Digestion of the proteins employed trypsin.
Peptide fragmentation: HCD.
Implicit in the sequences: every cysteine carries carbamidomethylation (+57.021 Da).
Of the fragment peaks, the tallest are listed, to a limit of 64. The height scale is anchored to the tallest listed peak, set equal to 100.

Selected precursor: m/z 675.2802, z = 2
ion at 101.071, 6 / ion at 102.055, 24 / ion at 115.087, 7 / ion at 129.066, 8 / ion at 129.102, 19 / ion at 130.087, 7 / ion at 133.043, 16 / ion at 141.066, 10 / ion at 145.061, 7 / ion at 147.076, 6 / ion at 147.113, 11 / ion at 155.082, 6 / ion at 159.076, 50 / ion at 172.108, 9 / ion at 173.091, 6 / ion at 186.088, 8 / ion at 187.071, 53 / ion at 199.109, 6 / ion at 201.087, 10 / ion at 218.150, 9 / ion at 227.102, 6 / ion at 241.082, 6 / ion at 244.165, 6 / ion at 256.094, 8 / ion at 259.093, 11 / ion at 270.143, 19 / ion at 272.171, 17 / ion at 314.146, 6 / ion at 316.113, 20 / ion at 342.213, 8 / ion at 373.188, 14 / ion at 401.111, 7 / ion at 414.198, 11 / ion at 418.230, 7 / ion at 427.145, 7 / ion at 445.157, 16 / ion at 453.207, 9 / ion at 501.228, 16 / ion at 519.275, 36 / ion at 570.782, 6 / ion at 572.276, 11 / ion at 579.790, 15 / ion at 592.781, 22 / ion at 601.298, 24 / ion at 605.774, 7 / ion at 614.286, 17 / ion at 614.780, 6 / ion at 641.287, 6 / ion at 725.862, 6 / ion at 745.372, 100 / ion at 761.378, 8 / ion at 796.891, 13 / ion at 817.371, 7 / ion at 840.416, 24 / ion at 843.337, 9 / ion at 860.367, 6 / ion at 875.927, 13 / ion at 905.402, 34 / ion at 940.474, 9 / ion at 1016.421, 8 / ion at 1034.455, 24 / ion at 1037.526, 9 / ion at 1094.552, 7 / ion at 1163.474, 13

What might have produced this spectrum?
DAEECPETAEAK
Confidence: 99%

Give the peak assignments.
y1 147.113; y2 218.150; y4 418.230; y5 519.275; y7 745.372; y7^2+ 373.188; y8 905.402; y8^2+ 453.207; y9 1034.455; y10 1163.474; b2 187.071; b3 316.113; b4 445.157; y1-H2O 129.102; y1-NH3 130.087; y9-H2O 1016.421; b4-H2O 427.145; a2 159.076; internal TA-H2O 155.082; internal TA 173.091; internal PE-CO 199.109; internal AE 201.087; internal PE 227.102; internal EE-H2O 241.082; internal EE 259.093; Imm-E 102.055; Imm-C(cam) 133.043

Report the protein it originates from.
Serine/threonine-protein phosphatase 6 regulatory subunit 3 (PPP6R3, Q5H9R7), residues 832 to 843.